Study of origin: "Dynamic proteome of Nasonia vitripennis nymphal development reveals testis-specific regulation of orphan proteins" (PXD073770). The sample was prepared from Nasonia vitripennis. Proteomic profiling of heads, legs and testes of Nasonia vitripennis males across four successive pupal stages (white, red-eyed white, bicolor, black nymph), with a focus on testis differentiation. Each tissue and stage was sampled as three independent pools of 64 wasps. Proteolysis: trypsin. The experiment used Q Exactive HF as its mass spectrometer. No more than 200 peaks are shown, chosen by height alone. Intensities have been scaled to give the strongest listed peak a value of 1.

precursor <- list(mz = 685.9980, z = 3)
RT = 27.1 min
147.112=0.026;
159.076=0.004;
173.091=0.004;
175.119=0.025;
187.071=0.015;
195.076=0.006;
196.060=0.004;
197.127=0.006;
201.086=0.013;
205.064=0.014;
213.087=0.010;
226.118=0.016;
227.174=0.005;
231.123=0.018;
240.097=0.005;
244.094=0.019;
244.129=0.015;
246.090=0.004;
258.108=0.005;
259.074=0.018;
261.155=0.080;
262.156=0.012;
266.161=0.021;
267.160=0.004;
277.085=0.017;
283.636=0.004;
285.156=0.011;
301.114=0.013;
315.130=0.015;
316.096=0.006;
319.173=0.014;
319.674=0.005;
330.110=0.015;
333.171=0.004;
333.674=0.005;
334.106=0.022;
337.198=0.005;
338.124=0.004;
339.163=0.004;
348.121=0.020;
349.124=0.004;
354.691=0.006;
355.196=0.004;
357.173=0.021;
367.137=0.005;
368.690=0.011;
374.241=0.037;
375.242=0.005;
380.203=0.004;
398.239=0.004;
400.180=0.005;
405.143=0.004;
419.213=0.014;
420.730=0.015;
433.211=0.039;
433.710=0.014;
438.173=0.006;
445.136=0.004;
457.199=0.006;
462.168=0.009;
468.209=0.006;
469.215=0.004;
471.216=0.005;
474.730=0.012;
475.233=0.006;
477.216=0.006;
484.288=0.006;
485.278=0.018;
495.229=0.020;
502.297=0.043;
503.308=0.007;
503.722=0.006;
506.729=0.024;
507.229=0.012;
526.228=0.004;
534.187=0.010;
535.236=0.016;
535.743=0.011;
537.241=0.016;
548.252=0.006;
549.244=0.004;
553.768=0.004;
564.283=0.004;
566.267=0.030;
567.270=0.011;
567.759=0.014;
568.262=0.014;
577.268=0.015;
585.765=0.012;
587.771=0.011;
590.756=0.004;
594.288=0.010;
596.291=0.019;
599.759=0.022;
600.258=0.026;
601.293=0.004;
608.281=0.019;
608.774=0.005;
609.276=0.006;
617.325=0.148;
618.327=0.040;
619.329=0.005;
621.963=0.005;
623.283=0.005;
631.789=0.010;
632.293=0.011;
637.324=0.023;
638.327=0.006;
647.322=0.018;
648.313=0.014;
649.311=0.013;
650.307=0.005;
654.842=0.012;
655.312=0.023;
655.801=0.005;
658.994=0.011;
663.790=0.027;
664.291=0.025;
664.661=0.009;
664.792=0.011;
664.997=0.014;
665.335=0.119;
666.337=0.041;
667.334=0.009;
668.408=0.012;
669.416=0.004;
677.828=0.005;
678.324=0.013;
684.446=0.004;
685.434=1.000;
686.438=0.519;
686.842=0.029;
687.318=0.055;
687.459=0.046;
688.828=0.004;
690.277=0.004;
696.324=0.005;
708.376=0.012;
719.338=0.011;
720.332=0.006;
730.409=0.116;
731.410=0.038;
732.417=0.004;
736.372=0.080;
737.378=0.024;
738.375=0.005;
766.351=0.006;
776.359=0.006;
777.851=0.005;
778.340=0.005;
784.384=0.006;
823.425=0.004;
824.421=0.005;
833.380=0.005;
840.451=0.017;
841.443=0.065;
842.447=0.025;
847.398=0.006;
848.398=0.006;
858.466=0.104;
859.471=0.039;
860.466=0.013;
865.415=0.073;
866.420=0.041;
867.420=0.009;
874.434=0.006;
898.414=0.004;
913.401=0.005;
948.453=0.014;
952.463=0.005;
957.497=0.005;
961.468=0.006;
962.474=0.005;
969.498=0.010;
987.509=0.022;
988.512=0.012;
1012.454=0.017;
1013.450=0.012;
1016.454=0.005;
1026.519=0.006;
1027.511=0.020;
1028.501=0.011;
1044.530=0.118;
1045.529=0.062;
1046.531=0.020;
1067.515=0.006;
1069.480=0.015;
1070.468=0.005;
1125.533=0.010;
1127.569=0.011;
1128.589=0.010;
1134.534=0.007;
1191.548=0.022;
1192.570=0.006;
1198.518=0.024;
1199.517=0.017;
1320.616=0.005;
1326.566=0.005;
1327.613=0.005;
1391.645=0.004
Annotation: y1+ = 147.112 | internal-DA-CO = 159.076 | internal-AE-CO = 173.091 | internal-DA = 187.071 | internal-AE = 201.086 | internal-M(ox)G = 205.064 | internal-EQ-H2O = 240.097 | internal-DQ = 244.094 | y2-NH3+ = 244.129 | internal-EQ = 258.108 | internal-EM(ox)-H2O = 259.074 | y2+ = 261.155 | y2+ 13C = 262.156 | b2+ = 266.161 | internal-EM(ox) = 277.085 | b5++ = 283.636 | internal-NDA = 301.114 | internal-GEQ = 315.130 | internal-EM(ox)G-H2O = 316.096 | internal-AEM(ox)-H2O = 330.110 | b6++ = 333.171 | internal-EM(ox)G = 334.106 | internal-AEM(ox) = 348.121 | internal-AEM(ox) 13C = 349.124 | internal-QID = 357.173 | internal-HND = 367.137 | b7++ = 368.690 | y3+ = 374.241 | y3+ 13C = 375.242 | b3+ = 380.203 | internal-NDAV = 400.180 | internal-AEM(ox)G = 405.143 | y7-H2O++ = 420.730 | b8++ = 433.211 | b8++ 13C = 433.710 | internal-HNDA = 438.173 | internal-DQLN = 471.216 | b4-H2O+ = 477.216 | y4-H2O+ = 484.288 | b4+ = 495.229 | y4+ = 502.297 | b9++ = 506.729 | b9++ 13C = 507.229 | b10++ = 535.236 | b10++ 13C = 535.743 | b5-H2O+ = 548.252 | b5-NH3+ = 549.244 | y10-CH4SO++ = 564.283 | b5+ = 566.267 | b5+ 13C = 567.270 | y10-NH3++ = 587.771 | b11-H2O++ = 590.756 | y10++ = 596.291 | b11++ = 599.759 | b11++ 13C = 600.258 | y5+ = 617.325 | y5+ 13C = 618.327 | y5+ 13C2 = 619.329 | b6-H2O+ = 647.322 | b6-NH3+ = 648.313 | b12++ = 663.790 | b12++ 13C = 664.291 | parent-CH4SO+++ = 664.661 | b12++ 13C2 = 664.792 | parent-CH4SO+++ 13C = 664.997 | b6+ = 665.335 | b6+ 13C = 666.337 | y12++ = 696.324 | a7+ = 708.376 | b13++ = 720.332 | y6+ = 730.409 | y6+ 13C = 731.410 | y6+ 13C2 = 732.417 | b7+ = 736.372 | b7+ 13C = 737.378 | b7+ 13C2 = 738.375 | b14++ = 777.851 | y7-H2O+ = 840.451 | y7-NH3+ = 841.443 | y7-NH3+ 13C = 842.447 | b8-H2O+ = 847.398 | b8-H2O+ 13C = 848.398 | y7+ = 858.466 | y7+ 13C = 859.471 | b8+ = 865.415 | b8+ 13C = 866.420 | b8+ 13C2 = 867.420 | b16++ = 898.414 | b9-CH4SO+ = 948.453 | y8-H2O+ = 969.498 | y8+ = 987.509 | y8+ 13C = 988.512 | b9+ = 1012.454 | b9+ 13C = 1013.450 | y9-H2O+ = 1026.519 | y9-NH3+ = 1027.511 | y9+ = 1044.530 | y9+ 13C = 1045.529 | y9+ 13C2 = 1046.531 | b10+ = 1069.480 | y10-CH4SO+ = 1127.569 | b11+ = 1198.518 | b11+ 13C = 1199.517 | y11+ = 1320.616 | b12+ = 1326.566 | y12+ = 1391.645
Potential peptides: {"KHNDAVAEM(ox)GEQIDQLNK": "99%"}
Modified residues: oxidation on M9 | Mass error: +1.5 ppm | Backbone bonds with an ion: 16 of 17 | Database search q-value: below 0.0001 | Stretches of unproven order: K1-H2